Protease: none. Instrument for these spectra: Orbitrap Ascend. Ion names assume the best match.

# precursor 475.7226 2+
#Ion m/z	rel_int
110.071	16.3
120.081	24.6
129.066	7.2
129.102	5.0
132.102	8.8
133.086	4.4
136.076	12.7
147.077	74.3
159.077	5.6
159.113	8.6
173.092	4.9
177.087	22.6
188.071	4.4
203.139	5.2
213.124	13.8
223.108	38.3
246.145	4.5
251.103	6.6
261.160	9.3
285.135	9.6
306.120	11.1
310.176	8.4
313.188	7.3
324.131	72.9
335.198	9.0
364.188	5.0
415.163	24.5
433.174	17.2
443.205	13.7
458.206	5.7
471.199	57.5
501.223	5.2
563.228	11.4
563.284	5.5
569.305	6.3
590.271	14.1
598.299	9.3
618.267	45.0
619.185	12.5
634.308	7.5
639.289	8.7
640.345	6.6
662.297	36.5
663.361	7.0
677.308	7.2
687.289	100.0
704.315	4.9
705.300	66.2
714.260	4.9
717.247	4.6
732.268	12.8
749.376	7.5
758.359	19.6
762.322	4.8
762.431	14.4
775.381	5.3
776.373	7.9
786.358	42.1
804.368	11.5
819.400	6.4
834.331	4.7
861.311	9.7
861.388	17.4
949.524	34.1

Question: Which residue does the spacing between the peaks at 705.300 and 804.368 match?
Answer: With a residue mass of 99.068, valine (V) matches the gap of 99.068.

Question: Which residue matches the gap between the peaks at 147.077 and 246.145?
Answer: Difference 99.068, in line with valine (V) (residue mass 99.068).

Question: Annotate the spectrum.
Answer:
- y2 +GA, 147.08
- y3 +V, 246.15
- b3 +DAH, 324.13
- b4 +F, 471.20
- b5 +F, 618.27
- b6 +S, 705.30
- b7 +V, 804.37
- b8 +G, 861.39
- y2-18, 129.07
- b3-18, 306.12
- b6-18, 687.29
- b7-18, 786.36
- a2, 159.08
- a4, 443.21
- a5, 590.27
- a6, 677.31
- a7, 776.37
- internal-HF, 285.14
- H immonium, 110.07
- F immonium, 120.08

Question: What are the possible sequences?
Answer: DAHFFSVGA
Probability: 0.99

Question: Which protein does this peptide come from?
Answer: Autophagy-related protein 2 homolog A (ATG2A, Q2TAZ0), residues 898 to 906.

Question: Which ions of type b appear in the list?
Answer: b3, b4, b5, b6, b7 and b8.

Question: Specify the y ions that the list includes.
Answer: y2 and y3.

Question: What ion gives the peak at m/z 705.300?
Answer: That peak, m/z 705.300, is b6: the first 6 residues (DAHFFS), charge 1+.